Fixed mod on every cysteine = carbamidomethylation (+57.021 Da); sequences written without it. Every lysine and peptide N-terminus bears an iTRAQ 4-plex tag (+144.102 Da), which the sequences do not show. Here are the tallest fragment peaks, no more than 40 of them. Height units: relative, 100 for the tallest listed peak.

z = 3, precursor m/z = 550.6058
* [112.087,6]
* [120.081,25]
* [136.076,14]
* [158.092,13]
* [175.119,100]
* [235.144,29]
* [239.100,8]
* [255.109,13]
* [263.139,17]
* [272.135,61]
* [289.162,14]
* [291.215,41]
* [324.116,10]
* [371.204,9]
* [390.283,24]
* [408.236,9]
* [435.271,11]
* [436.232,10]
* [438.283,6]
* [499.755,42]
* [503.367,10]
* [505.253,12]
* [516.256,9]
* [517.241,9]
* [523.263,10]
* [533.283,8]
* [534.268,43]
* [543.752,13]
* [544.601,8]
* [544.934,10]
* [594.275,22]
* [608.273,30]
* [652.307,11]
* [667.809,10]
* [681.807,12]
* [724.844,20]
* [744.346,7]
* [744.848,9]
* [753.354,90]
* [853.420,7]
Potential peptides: no confident match

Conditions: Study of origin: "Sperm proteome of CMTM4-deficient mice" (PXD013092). Organism of origin: Mus musculus. Proteins were proteolysed with trypsin. Acquired on Q Exactive.